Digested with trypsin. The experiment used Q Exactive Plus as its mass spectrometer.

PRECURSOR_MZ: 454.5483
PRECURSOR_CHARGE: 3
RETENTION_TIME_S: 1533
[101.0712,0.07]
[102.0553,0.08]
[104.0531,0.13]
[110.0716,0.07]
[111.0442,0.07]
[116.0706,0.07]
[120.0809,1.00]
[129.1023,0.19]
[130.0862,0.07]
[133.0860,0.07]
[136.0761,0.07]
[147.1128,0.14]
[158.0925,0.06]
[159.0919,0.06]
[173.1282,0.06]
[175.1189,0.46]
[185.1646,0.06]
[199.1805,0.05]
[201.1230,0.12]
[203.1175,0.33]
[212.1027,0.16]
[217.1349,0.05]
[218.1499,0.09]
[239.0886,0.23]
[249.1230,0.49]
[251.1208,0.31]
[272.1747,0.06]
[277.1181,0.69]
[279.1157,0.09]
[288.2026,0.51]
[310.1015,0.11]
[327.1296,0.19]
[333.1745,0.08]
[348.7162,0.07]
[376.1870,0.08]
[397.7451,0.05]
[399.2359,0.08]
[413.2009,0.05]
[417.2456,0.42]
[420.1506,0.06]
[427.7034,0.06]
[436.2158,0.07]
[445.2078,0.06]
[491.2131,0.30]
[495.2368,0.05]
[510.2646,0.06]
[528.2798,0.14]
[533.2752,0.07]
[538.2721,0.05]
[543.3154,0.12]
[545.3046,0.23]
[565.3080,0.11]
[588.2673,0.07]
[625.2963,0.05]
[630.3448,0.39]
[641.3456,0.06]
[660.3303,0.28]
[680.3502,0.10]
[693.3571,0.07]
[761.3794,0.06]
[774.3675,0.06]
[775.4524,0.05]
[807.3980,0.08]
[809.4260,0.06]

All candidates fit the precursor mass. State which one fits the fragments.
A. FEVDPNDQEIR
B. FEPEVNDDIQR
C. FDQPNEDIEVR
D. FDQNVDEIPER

Best fit: A

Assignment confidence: almost certain
Assigned peaks: Q immonium 101.07; E immonium 102.06; F immonium 120.08; y1-NH3 158.09; y1 175.12; internal PN 212.10; a2 249.12; b2 277.12; y2 288.20; internal DPN 327.13; b3 376.19; y3-H2O 399.24; y3 417.25; y7-NH3(2+) 427.70; y7(2+) 436.22; b4 491.21; y4-NH3 528.28; y4 545.30; b5 588.27; y5 660.33; y6 774.37